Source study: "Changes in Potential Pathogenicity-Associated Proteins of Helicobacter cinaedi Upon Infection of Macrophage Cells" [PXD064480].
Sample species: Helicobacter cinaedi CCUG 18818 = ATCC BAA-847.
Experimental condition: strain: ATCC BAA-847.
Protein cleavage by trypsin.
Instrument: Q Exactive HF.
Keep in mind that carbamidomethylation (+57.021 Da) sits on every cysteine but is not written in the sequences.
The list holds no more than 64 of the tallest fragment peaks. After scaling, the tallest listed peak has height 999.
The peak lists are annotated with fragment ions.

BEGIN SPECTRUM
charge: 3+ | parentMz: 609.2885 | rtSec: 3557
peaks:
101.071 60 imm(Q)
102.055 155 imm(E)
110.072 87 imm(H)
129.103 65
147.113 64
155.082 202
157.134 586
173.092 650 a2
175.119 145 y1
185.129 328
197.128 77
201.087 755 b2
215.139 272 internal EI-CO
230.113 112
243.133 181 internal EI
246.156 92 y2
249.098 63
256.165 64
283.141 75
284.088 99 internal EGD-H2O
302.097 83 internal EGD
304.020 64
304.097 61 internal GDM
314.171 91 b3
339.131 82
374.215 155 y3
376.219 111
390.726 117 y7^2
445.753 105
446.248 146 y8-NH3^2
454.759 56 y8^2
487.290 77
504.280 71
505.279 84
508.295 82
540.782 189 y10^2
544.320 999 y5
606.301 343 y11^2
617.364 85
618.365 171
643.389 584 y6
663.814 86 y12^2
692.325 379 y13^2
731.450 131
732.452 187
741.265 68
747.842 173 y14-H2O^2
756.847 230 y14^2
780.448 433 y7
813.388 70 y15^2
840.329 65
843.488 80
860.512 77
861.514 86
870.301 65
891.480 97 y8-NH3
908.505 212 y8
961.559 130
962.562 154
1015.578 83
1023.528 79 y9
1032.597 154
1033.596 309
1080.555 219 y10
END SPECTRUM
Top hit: AEIEGDMGDQHVGLQAR
Confidence: 0.99
PTMs: none; Elemental formula: C74H120N24O28S; Monoisotopic mass: 1824.8425 Da; Mass error: +0.7 ppm; Protein's organism: Helicobacter cinaedi; Precursor neutral mass: 1824.844 Da
Likely also present: AIATQIIQTQK, 2+, precursor 607.86. Ions: 147.113 = y1; 185.129 = b2; 256.165 = b3; 376.219 = y3; 504.280 = y4; 617.364 = y5